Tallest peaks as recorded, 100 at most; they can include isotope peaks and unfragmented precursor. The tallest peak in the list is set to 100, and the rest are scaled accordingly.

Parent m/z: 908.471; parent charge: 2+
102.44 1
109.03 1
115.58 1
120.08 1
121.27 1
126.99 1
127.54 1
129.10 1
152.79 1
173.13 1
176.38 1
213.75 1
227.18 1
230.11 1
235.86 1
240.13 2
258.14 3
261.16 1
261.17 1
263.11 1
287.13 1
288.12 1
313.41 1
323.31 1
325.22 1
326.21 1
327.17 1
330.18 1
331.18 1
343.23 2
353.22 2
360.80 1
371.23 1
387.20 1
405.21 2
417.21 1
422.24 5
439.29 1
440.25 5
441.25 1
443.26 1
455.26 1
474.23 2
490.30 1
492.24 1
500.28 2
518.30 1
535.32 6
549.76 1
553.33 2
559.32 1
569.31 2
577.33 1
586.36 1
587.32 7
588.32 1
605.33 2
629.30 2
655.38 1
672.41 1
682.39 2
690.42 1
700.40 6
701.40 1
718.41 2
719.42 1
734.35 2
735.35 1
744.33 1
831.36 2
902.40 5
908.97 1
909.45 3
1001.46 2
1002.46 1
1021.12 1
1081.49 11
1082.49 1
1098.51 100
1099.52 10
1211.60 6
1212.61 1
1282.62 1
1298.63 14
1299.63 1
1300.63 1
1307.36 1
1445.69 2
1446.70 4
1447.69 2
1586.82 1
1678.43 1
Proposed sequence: IGSLFSIPVASDRDAGPN
Confidence: 99%
Molecular formula: C79H126N22O27 | Monoisotopic mass: 1814.9163 Da | Intensity explained: 77% | Backbone bonds with an ion: 12 of 17 | From protein: Protocadherin 1 (PCDH1, A0AAA9SN71) | Precursor neutral mass: 1814.927 Da | Stretches of unproven order: I1-S3, R13-A15, P17-N18
Fragment matches: 230.11 = y2, 287.13 = y3, 629.30 = y6, 744.33 = y7, 831.36 = y8, 902.40 = y9, 1001.46 = y10, 1098.51 = y11, 549.76 = y11²⁺, 1211.60 = y12, 1298.63 = y13, 1445.69 = y14, 258.14 = b3, 371.23 = b4, 518.30 = b5, 605.33 = b6, 718.41 = b7, 1586.82 = b16, 1081.49 = y11-NH3, 240.13 = b3-H2O, 353.22 = b4-H2O, 500.28 = b5-H2O, 587.32 = b6-H2O, 700.40 = b7-H2O, 343.23 = a4, 490.30 = a5, 577.33 = a6, 690.42 = a7, 261.16 = internal LF, 405.21 = internal GSLF, 120.08 = imm. F, 588.32 = b6-H2O+i, 701.40 = b7-H2O+i, 719.42 = b7+i, 1002.46 = y10+i, 1082.49 = y11-NH3+i, 1099.52 = y11+i, 1212.61 = y12+i, 1299.63 = y13+i, 1300.63 = y13+2i

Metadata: Derived from Bos taurus. The peptides under study were measured in the absence of a protease digestion step.